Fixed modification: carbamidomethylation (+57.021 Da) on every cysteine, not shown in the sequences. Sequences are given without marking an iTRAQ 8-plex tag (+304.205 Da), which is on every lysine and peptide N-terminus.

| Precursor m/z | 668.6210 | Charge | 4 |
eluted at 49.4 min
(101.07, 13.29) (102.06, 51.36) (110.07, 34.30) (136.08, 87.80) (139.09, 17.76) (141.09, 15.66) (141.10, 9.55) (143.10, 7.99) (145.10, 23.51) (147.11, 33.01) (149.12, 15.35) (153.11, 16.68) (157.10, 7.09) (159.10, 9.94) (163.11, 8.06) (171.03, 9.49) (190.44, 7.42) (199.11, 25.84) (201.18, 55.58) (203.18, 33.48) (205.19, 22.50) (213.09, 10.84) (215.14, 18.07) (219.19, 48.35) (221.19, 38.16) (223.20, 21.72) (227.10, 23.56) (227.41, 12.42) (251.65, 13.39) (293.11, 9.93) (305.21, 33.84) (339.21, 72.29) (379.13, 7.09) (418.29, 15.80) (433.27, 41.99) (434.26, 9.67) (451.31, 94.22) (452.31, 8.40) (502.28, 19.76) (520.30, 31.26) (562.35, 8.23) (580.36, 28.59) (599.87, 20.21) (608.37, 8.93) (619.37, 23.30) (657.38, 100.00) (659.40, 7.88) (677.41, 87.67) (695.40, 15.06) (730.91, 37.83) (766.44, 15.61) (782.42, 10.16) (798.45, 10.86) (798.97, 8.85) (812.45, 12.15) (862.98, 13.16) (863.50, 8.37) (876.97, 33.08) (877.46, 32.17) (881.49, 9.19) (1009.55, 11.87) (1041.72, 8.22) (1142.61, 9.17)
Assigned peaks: immonium Q (101.07), immonium E (102.06), immonium Y (136.08), int. EP-CO (199.11), int. EP (227.10), int. YE (293.11), tag ion (305.21), y(3)^2 (339.21), b(1) (433.27), y(1) (451.31), b(2)-H2O (502.28), b(2) (520.30), y(2)-H2O (562.35), y(2) (580.36), b(5)^2 (599.87), b(3) (619.37), b(6)^2 (657.38), y(3)-H2O (659.40), y(3) (677.41), int. FKD (695.40), b(7)^2 (730.91), b(4) (766.44), b(8)^2 (812.45), b(9)^2 (876.97)
ID: QSVFKDFYELEPEK
Probability: 99%
Mods: only the fixed ones
Molecular formula: C103[13C]21H191N26[15N]3O35
Precursor error: -4.6 ppm
Stretches of unproven order: L10-E11

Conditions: Origin (species): Capra hircus. Conditions of this sample: strain: Anhui white goat; material: ovary; itraq mix: prepubertal and pubertal ovaries. Digestion: trypsin. The mass spectrometer was Q Exactive HF.